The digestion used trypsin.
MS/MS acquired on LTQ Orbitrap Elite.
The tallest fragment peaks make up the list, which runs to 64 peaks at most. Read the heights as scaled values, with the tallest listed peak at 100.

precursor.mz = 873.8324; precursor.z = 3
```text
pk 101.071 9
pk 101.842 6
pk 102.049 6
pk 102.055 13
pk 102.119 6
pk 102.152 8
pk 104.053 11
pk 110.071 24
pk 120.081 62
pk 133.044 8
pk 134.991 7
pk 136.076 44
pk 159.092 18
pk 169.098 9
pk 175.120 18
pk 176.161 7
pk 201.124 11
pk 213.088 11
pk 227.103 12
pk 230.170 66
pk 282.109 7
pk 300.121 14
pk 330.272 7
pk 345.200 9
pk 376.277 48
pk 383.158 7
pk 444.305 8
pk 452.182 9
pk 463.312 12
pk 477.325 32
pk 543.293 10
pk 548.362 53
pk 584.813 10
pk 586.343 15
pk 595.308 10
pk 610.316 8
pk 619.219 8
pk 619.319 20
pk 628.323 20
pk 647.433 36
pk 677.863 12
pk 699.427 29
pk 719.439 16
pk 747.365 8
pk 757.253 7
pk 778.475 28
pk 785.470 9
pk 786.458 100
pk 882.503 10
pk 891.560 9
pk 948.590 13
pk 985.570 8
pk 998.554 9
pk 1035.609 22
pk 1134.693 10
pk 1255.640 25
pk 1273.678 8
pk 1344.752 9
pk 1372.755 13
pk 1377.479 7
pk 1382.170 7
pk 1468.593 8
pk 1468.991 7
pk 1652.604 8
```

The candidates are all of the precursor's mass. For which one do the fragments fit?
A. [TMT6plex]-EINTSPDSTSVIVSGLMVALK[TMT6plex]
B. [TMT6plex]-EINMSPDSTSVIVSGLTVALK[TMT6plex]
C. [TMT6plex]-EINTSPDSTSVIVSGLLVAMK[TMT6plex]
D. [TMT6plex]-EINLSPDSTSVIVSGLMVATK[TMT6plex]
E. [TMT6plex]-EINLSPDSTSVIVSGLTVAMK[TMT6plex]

Answer D: [TMT6plex]-EINLSPDSTSVIVSGLMVATK[TMT6plex].

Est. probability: 99%
Peak assignments: 786.458 [b5]; 230.170 [whole tag]; 548.362 [y3]; 376.277 [y1]; 647.433 [y4]; 477.325 [y2]; 699.427 [b4]; 778.475 [y5]; 1255.640 [b10-H2O]; 1035.609 [y8]; 586.343 [b3]; 300.121 [SPD internal]; 102.055 [immonium E]; 948.590 [y7]; 213.088 [PD internal]; 201.124 [LS internal]; 104.053 [immonium M]; 1134.693 [y9]; 998.554 [b7]; 891.560 [y6]; 444.305 [a2]; 282.109 [SPD-H2O internal]